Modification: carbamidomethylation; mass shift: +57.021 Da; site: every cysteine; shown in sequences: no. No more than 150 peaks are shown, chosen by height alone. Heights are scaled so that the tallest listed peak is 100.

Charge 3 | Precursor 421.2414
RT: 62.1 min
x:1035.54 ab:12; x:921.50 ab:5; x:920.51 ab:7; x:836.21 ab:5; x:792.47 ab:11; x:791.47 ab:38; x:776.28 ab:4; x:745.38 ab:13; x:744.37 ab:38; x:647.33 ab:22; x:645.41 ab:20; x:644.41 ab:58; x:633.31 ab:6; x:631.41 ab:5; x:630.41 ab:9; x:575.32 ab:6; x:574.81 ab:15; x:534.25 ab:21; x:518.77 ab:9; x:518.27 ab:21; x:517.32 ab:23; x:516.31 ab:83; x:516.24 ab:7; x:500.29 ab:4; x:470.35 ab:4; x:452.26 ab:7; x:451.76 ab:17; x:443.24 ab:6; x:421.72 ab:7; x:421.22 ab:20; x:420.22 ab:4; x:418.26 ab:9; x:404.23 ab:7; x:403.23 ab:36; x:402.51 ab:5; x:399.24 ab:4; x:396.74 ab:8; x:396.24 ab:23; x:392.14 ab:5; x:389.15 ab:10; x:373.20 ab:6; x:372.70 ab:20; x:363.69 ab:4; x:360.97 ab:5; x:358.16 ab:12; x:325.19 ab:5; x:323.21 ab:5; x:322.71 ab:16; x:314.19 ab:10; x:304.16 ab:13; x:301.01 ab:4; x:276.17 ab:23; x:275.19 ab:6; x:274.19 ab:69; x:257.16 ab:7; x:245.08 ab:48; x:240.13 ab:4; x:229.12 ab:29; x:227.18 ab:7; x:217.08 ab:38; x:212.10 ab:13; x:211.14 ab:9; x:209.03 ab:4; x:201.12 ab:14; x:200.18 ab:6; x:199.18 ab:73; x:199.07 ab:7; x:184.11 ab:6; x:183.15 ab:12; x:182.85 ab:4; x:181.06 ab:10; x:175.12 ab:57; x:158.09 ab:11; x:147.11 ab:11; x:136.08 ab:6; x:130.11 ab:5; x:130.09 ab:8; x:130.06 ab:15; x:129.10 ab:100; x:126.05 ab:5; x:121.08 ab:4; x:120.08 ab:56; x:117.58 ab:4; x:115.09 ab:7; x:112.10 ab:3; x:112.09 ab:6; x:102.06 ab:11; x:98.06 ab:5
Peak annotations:
- immonium E, 102.06
- immonium R-NH3, 112.09
- immonium F, 120.08
- immonium F 13C, 121.08
- y1-NH3, 158.09
- y1, 175.12
- a2, 199.18
- a2 13C, 200.18
- int LD-CO, 201.12
- int DE-CO, 217.08
- b2, 227.18
- int LD, 229.12
- int DE, 245.08
- y2-NH3, 257.16
- y2, 274.19
- y2 13C, 275.19
- int FK, 276.17
- y5-NH3(2+), 314.19
- y5(2+), 322.71
- y5(2+) 13C, 323.21
- int LDE, 358.16
- int DEF, 392.14
- y6(2+), 396.24
- y6(2+) 13C, 396.74
- y3, 403.23
- y3 13C, 404.23
- y7-H2O(2+), 451.76
- y7-H2O(2+) 13C, 452.26
- y4, 516.31
- y4 13C, 517.32
- y8(2+), 518.27
- y8(2+) 13C, 518.77
- y9(2+), 574.81
- y9(2+) 13C, 575.32
- y5, 644.41
- y5 13C, 645.41
- y6, 791.47
- y6 13C, 792.47
- y7, 920.51
- y7 13C, 921.50
- y8, 1035.54
Shortlist: {"LLDEFKIEVR": "almost certain, 99%"}
Chemical formula: C58H96N14O17; Precursor error: -4.3 ppm; Source protein: Gamma-glutamyl phosphate reductase (proA, A0A0K2GAX5); Neutral mass: 1260.702 Da; Residues whose order the peaks leave open: none

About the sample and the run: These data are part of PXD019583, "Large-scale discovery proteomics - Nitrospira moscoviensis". The sample was sourced from Nitrospira moscoviensis. Conditions of this sample: run type: fraction series; strain: M-1; genome: NZ_CP011801.1; material: cells; medium: NOB mineral salts medium with nitrite; setting: membrane bioreactor, steady state; extract: soluble protein fraction, high pH reversed-phase fractionated; fraction: high pH fraction 6. Digested with trypsin. The measurements were made on Q Exactive.